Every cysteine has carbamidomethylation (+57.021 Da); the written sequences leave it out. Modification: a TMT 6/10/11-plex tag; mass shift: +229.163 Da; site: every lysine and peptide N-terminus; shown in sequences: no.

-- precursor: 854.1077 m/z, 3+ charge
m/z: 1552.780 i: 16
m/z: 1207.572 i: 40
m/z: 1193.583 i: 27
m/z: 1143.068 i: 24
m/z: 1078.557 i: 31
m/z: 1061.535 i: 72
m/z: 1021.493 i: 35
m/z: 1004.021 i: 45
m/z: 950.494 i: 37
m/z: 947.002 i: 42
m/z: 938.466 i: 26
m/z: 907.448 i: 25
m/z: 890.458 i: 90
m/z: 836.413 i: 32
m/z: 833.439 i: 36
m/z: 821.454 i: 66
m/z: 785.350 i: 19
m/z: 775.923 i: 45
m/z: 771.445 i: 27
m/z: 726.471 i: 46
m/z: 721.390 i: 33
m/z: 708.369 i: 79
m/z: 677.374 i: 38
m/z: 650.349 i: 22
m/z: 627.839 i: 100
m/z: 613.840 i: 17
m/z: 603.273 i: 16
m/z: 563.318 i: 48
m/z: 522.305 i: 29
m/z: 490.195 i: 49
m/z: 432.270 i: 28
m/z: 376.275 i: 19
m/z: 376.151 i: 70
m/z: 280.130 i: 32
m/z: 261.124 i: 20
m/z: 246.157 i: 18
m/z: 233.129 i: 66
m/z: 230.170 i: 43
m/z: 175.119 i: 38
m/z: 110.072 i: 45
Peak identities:
376.275	y1
650.349	y3
721.390	y4
836.413	y5
907.448	y6
1021.493	y7
1207.572	y8
726.471	b5
432.270	b6²⁺
563.318	b8²⁺
627.839	b9²⁺
677.374	b10²⁺
110.072	immonium H
230.170	tag ion
Best hit: ALIAQHFDEVWNADACNK
Conf.: 99%
Alternatives: none
Modified residues: only the fixed ones; Precursor error: +2.6 ppm; Explained intensity: 35%; Bonds covered: 11 of 17; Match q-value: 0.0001; Observed mass: 2559.301 Da; Order not shown by the fragments: A1-Q5, F7-D8, C16-N17

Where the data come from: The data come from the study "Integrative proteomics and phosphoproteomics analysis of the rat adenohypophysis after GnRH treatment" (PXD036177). The sample derives from Rattus norvegicus. Recorded for this sample: material: adenohypophysis; multiplexed conditions: negative control and GnRH (gonadorelin) treated. For digestion, trypsin was used. Acquisition: HCD on Q Exactive HF.